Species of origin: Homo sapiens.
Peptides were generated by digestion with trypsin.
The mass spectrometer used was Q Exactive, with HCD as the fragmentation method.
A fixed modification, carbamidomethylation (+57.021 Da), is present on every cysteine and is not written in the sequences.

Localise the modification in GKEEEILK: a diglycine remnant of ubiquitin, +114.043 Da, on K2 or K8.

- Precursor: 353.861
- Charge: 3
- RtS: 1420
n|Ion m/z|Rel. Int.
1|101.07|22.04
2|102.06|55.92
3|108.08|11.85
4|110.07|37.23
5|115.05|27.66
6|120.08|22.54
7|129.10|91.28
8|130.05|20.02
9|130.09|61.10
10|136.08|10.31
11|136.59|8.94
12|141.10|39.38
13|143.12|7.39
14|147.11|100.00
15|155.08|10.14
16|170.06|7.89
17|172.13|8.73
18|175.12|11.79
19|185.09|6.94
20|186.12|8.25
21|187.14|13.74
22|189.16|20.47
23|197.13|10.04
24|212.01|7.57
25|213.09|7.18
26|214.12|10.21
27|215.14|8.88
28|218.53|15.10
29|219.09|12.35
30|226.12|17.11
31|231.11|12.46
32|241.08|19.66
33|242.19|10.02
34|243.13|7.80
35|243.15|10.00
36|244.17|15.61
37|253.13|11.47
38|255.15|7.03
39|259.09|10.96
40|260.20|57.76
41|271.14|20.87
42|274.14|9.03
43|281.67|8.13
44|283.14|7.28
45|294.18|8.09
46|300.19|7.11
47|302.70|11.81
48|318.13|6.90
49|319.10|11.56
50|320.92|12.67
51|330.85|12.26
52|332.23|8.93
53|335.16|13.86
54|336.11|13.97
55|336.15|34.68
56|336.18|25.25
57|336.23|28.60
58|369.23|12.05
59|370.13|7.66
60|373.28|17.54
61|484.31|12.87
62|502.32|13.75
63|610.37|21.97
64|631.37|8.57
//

The evidence from y1 at 147.11, y2 at 260.20 and y3 at 373.28 fits K2 and not K8. The location is K2: GK[GG]EEEILK.

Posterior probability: 99%
Labelled peaks:
102.06 immonium E
129.10 y1-18
130.09 y1-17
147.11 y1
187.14 y3(2+)
242.19 y2-18
260.20 y2
283.14 b2-17
373.28 y3
484.31 y4-18
502.32 y4
631.37 y5